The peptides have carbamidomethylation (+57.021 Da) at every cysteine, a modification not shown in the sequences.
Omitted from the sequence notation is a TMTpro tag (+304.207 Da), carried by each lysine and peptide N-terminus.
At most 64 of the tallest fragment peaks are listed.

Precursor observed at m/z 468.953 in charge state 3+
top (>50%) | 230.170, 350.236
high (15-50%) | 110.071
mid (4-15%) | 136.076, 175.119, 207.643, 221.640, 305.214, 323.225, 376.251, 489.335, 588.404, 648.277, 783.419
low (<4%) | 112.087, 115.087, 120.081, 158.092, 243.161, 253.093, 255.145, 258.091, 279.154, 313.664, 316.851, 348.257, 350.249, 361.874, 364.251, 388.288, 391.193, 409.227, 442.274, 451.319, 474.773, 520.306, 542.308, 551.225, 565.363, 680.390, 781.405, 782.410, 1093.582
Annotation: imm. H at 110.071, cleaved tag at 305.214, a1+ at 348.257, b1+ at 376.251, y4++ at 409.227, y1+ at 451.319, b2+ at 489.335, y2+ at 565.363, b3+ at 588.404, y3+ at 680.390
Likeliest peptide: AIVHDNK
Probability correct: 99%
Cleavages seen: 6 of 6 | Precursor neutral mass: 1403.837 Da

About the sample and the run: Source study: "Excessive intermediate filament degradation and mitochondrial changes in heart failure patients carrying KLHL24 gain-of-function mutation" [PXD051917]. Sample origin: Homo sapiens. Digestion enzyme: trypsin. Spectra from Orbitrap Exploris 480, fragmentation method HCD.